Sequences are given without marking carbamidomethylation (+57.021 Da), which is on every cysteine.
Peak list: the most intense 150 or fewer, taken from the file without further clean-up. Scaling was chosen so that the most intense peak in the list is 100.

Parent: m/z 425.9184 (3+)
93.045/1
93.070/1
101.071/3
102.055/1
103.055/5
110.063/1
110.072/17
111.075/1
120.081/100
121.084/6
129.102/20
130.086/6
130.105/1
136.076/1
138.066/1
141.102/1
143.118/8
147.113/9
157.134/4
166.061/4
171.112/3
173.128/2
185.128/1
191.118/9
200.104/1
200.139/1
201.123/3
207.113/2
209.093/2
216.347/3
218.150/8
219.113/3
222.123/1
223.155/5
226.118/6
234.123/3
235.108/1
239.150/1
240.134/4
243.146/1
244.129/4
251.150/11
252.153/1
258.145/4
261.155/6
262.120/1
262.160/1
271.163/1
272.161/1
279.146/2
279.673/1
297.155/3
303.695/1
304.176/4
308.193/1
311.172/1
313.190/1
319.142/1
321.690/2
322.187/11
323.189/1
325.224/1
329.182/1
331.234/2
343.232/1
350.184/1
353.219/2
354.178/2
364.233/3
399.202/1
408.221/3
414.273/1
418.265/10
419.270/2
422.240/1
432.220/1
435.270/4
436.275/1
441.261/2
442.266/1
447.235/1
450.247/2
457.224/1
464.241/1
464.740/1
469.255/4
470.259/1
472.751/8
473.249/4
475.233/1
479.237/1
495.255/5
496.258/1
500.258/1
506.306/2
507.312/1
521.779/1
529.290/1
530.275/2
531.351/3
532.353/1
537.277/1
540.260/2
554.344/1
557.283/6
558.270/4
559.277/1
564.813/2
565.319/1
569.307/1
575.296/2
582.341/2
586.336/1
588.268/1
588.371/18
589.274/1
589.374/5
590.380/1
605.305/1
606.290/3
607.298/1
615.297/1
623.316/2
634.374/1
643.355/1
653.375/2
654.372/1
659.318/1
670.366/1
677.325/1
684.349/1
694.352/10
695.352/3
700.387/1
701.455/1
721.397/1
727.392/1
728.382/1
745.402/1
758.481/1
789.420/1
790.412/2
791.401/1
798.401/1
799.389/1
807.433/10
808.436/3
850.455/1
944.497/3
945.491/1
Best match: QKGGFGLGLSLAK, probability 0.99
Mods: none
Formula: C58H98N16O16
Theoretical neutral mass: 1274.7347 Da
Intensity explained: 51%
Bond coverage: 8 of 12
Measured neutral mass: 1274.733 Da
Order not fixed by the main ion series: Q1-F5
Matched peaks:
b2-H2O 2+	120.08
y1-H2O	129.10
y6	588.37
y4	418.27
y1	147.11
internal GL-CO	143.12
y2	218.15
y1-NH3	130.09
b6-H2O	557.28
y6 M+1	589.37
internal LA-CO	157.13
b6-NH3	558.27
b2-NH3	240.13
internal GLS	258.15
y5	531.35
y2-NH3	201.12
a1	101.07
internal GL	171.11
b3-NH3	297.16
y3	331.23
b6	575.30
b4-NH3	354.18
y4 M+1	419.27
b6-H2O 2+	279.15
b8-H2O	727.39
b6-NH3 M+1	559.28
internal GGFG	319.14
y1-H2O M+1	130.11
internal LA	185.13
internal GGF	262.12
internal KGG	243.15
b2-H2O	239.15
y2-H2O	200.14
y7	701.46
y5 M+1	532.35
y8	758.48
b5-H2O	500.26
b7-H2O	670.37
internal SLA	272.16
y6 M+2	590.38
b8	745.40
Further peaks fit a co-eluting peptide: FAIHLAQSFNK [z=3] - b2 219.11, y2 261.16, y3 408.22, b4 469.26, y4 495.26, b5 582.34, y5 623.32, b6 653.38, y6 694.35, y7 807.43, y8 944.50

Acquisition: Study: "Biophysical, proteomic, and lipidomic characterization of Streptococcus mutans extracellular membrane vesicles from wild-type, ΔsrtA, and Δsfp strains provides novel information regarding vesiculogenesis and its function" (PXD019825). Species of origin: Streptococcus mutans serotype C. Sample conditions: material: cytoplasmic membrane; medium: Terleckyj defined medium; genotype: sfp deletion. Enzymatic digestion was performed using trypsin. The mass spectrometer was Q Exactive HF.